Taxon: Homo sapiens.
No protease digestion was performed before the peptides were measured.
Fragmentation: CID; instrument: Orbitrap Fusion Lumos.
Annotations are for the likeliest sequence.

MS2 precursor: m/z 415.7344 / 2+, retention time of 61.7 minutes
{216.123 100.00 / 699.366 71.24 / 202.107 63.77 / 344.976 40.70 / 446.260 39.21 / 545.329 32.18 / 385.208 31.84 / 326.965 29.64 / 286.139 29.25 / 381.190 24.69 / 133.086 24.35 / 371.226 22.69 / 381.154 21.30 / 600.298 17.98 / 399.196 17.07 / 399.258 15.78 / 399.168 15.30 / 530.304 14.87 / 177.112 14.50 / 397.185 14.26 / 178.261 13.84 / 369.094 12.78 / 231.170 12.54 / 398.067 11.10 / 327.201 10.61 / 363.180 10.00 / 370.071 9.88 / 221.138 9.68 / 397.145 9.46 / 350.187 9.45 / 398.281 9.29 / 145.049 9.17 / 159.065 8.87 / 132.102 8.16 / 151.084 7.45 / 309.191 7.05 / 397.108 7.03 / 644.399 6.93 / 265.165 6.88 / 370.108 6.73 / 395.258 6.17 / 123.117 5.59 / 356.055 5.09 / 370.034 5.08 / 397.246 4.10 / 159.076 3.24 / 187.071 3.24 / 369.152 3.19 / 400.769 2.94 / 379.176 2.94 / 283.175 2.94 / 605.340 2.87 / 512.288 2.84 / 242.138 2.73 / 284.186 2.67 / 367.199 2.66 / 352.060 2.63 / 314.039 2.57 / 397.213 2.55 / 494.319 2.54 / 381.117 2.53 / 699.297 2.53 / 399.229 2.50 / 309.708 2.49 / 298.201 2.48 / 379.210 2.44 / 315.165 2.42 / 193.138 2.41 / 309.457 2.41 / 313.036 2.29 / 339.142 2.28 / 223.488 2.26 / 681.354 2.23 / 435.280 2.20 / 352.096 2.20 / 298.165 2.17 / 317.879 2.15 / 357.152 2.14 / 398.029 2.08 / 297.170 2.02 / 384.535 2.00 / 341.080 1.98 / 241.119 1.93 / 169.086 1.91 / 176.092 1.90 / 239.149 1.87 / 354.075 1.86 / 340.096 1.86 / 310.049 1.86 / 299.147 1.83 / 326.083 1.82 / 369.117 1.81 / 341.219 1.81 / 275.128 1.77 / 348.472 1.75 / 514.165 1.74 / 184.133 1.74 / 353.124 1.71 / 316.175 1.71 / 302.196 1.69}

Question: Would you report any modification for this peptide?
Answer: No, there is none to report.

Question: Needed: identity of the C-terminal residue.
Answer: Leucine or isoleucine [L/I].

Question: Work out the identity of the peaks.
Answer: 132.102 y1 +L; 231.170 y2 +V; 446.260 y4 +SQ; 545.329 y5 +V; 644.399 y6 +V; 187.071 b2 +DA; 286.139 b3 +V; 385.208 b4 +V; 600.298 b6 +SQ; 699.366 b7 +V; 341.219 y3-H2O; 367.199 b4-H2O; 681.354 b7-H2O; 159.076 a2; 315.165 internal VSQ

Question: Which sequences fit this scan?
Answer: DAVVSQVL
Probability: 99%

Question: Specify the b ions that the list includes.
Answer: b2, b3, b4, b6 and b7.

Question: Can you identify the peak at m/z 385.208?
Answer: m/z: 385.208 | Ion: b4 | Description: the first 4 residues (DAVV), charge 1+

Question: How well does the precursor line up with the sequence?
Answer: Since the calculated m/z is 415.7345, the error works out to -0.3 ppm.